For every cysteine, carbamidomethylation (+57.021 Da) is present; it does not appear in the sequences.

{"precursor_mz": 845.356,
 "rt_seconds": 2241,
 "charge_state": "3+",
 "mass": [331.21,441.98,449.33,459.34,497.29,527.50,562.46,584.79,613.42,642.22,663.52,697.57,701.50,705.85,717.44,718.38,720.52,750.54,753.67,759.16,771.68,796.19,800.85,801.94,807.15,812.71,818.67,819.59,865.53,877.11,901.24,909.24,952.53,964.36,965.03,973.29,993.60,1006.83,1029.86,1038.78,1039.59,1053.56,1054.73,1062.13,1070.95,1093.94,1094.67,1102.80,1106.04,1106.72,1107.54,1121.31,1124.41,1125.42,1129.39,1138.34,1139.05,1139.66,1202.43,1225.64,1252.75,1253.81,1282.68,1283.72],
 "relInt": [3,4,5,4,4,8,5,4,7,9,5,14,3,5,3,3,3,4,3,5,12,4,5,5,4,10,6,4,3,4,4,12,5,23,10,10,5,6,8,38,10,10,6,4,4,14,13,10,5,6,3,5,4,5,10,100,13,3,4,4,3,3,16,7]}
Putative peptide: MQAQMQM(ox)QMQGGDTDSSTLGHHV
How sure: 0.70
Competing matches: MQAQM(ox)QMQMQGGDTDSSTLGHHV - 0.25
Protein match: Septin-2 (Septin2, Q91Y81)
What each peak is for the leading candidate: 449.33 is y4, 562.46 is y5 +L, 663.52 is y6 +T, 750.54 is y7 +S, 952.53 is y9 +DS, 1053.56 is y10 +T, 527.50 is y10++, 584.79 is y11++ +D, 1225.64 is y12 +G, 613.42 is y12++, 1282.68 is y13 +G, 642.22 is y13++, 705.85 is y14++ +Q, 771.68 is y15++ +M, 909.24 is y17++ +M(ox)Q, 973.29 is y18++ +Q, 1038.78 is y19++ +M, 1102.80 is y20++ +Q, 1138.34 is y21++ +A, 331.21 is b3 +MQA, 459.34 is b4 +Q, 718.38 is b6 +MQ, 865.53 is b7 +M(ox), 1124.41 is b9 +QM, 964.36 is y18-NH3++ or y18-H2O++, 1029.86 is y19-H2O++ or y19-NH3++, 1093.94 is y20-NH3++ or y20-H2O++, 1129.39 is y21-H2O++ or y21-NH3++, 1054.73 is y10 13C, 1283.72 is y13 13C

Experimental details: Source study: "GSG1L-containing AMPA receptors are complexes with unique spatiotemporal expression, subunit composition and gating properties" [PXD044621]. Sample organism: Rattus norvegicus. Sample conditions: material: brain membranes; extract: affinity purified protein complexes, in-gel tryptic digest. Digestion: trypsin. Measured on LTQ Orbitrap Elite. Expect fragment mass errors of up to 0.5 m/z.